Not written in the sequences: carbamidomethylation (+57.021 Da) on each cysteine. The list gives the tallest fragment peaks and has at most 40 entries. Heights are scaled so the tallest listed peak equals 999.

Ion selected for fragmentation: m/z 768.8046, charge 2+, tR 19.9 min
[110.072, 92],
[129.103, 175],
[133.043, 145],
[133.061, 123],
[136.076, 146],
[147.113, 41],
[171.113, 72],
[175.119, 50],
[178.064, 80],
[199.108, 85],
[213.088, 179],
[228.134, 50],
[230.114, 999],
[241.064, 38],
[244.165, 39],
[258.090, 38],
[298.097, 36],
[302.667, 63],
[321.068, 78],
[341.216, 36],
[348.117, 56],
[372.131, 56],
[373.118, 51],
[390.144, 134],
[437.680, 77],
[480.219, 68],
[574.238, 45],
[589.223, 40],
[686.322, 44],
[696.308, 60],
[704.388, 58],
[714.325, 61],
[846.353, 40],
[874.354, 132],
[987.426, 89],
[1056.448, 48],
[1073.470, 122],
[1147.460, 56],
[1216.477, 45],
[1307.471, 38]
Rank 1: TPSQYHCICCPN - confident
PTMs: only the fixed ones; Calculated monoisotopic mass: 1535.5956 Da; Precursor error: -0.6 ppm; Cleavage: one end was not made by the enzyme; Stretches of unproven order: T1-P2, S3-H6
Fragment ions:
133.061	y1
230.114	y2
390.144	y3
199.108	b2
714.325	b6
874.354	b7
437.680	b7++
987.426	b8
1147.460	b9
574.238	b9++
213.088	y2-NH3
372.131	y3-H2O
373.118	y3-NH3
696.308	b6-H2O
171.113	a2
686.322	a6
846.353	a7
258.090	internal-CP
298.097	internal-HC
321.068	internal-CC
589.223	internal-QYHC
110.072	immonium H
133.043	immonium C(cam)
136.076	immonium Y

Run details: Species: Echinococcus multilocularis. The sample: material: metacestode vesicle tissue; method: nanoLC C18, Q Exactive, data-dependent label-free. Peptides were generated by digestion with trypsin. Ion dissociation was performed by HCD.